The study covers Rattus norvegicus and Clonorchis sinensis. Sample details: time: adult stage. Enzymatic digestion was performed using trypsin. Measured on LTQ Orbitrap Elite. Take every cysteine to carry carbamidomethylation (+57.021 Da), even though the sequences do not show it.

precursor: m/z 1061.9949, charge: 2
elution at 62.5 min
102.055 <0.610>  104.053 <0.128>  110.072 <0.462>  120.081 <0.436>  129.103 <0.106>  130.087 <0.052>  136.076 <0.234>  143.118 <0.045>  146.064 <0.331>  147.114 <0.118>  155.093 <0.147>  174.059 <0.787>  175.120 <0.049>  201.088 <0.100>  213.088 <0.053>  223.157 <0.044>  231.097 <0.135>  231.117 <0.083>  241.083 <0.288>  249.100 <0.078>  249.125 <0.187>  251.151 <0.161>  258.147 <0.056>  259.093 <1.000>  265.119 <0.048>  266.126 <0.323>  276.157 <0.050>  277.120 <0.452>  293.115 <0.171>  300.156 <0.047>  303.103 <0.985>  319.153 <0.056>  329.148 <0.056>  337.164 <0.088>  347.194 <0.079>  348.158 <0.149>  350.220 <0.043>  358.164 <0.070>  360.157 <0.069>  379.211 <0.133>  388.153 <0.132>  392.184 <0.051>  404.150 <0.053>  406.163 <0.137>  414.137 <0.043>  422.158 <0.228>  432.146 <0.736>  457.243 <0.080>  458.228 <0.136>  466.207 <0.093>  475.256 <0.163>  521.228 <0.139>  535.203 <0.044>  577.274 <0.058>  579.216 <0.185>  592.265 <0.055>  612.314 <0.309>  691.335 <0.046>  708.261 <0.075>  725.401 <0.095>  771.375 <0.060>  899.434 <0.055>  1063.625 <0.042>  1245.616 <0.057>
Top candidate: (+42.01)-MEEFEAVYEEVLHQAEK
Match confidence: near certain, 99%
Chemical formula: C94H139N21O33S
Precursor mass error: +8.8 ppm
Protein: Cystathionine gamma-lyase (CSKR_101598, A0A8T1M4K3)
Organism: Clonorchis sinensis
Assignments:
imm(E)	102.055
imm(M)	104.053
imm(H)	110.072
imm(F)	120.081
y1-H2O	129.103
y1-NH3	130.087
imm(Y)	136.076
a1	146.064
y1	147.114
b1	174.059
int(EA)	201.088
int(LH-CO)	223.157
int(EE-CO)	231.097
int(EE-H2O)	241.083
int(EF-CO)	249.125
int(LH)	251.151
y2-H2O	258.147
int(EE)	259.093
int(YE-CO)	265.119
int(HQ)	266.126
y2	276.157
int(EF)	277.120
int(YE)	293.115
int(EAV)	300.156
b2	303.103
int(QAE)	329.148
int(HQA)	337.164
y3	347.194
int(FEA)	348.158
int(VLH)	350.220
int(EEV)	358.164
int(LHQ)	379.211
int(EEF-H2O)	388.153
int(VYE)	392.184
a3	404.150
int(EEF)	406.163
b3-H2O	414.137
int(YEE)	422.158
b3	432.146
y4-H2O	457.243
y4-NH3	458.228
int(HQAE)	466.207
y4	475.256
int(VYEE)	521.228
int(EEFE)	535.203
b4	579.216
y5	612.314
b5	708.261
y6	725.401
y10	1245.616